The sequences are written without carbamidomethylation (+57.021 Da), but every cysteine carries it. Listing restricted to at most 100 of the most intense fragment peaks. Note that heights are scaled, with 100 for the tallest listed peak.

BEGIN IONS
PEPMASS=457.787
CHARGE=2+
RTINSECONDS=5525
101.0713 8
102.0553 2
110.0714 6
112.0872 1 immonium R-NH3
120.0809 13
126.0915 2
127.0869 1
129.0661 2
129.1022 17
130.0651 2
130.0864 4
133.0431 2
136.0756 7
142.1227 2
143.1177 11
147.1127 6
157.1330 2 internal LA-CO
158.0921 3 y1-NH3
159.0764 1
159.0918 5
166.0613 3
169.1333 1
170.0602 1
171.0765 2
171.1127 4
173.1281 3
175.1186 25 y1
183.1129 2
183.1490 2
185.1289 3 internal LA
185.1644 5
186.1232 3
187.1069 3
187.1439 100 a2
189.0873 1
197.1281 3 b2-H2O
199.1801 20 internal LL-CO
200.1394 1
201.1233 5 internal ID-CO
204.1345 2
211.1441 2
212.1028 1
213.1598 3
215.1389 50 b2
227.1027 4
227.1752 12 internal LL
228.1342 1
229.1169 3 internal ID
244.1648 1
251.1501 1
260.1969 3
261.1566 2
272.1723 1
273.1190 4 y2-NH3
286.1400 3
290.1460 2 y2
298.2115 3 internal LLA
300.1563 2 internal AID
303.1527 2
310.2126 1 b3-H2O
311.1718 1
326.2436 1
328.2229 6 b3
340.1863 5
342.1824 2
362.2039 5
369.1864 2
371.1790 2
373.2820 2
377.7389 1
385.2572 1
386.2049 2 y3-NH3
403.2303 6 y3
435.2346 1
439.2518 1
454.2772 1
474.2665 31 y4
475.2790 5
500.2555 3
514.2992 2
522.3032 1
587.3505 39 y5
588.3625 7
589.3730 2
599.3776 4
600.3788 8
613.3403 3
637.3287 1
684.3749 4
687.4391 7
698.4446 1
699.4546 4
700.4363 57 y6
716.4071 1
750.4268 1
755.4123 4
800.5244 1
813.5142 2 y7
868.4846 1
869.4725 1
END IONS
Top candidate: TLLLAIDR, 99%
PTMs: none; Chemical formula: C41H75N11O12; Intensity explained: 62%; Bonds covered: 7 of 7; Measured neutral mass: 913.559 Da; Order not fixed by the main ion series: none

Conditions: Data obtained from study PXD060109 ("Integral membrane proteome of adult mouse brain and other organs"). Taxonomy: Mus musculus. Sample conditions: genotype: wild type; material: bladder; extract: integral membrane fraction (carbonate-extracted); time: adult. Proteins were proteolysed with trypsin.